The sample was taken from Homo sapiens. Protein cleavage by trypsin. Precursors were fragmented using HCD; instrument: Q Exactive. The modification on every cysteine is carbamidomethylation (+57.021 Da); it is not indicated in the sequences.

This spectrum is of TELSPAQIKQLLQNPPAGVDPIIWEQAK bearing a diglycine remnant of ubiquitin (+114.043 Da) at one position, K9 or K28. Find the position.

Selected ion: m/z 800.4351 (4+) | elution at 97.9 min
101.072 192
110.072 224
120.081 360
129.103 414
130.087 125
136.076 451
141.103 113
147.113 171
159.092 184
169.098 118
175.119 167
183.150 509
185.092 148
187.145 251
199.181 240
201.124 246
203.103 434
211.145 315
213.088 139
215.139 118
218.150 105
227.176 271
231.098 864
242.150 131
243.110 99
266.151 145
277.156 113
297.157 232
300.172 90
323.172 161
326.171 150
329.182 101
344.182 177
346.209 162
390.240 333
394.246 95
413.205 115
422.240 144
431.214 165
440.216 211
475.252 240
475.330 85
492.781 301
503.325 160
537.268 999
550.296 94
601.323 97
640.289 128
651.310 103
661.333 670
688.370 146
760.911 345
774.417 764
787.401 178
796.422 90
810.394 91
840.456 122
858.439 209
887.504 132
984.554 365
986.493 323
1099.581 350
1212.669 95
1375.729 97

Position of the modification: K9. Written out: TELSPAQIK[GG]QLLQNPPAGVDPIIWEQAK. What is seen for y8(2+) at 492.781, y5 at 661.333 and y14(2+) at 760.911 fits K9 and does not fit K28.

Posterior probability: 0.99
Peaks accounted for: immonium Q = 101.072, y1-H2O = 129.103, y1-NH3 = 130.087, int PA-CO = 141.103, y1 = 147.113, immonium W = 159.092, int PA = 169.098, int PI-CO = 183.150, int SP = 185.092, int LL-CO = 199.181, y2-NH3 = 201.124, a2 = 203.103, int PI = 211.145, b2-H2O = 213.088, y2 = 218.150, int LL = 227.176, b2 = 231.098, int QI = 242.150, int QN = 243.110, int PPA = 266.151, int PAQ = 297.157, int IW = 300.172, int PPAG = 323.172, b3-H2O = 326.171, y3-NH3 = 329.182, b3 = 344.182, y3 = 346.209, b4-H2O = 413.205, int PPAGV = 422.240, b4 = 431.214, int PAGVD = 440.216, y4 = 475.252, y8(2+) = 492.781, int PPAGVD = 537.268, y9(2+) = 550.296, y5 = 661.333, y14(2+) = 760.911, y6 = 774.417, b8 = 840.456, y7 = 887.504, y8 = 984.554, y9 = 1099.581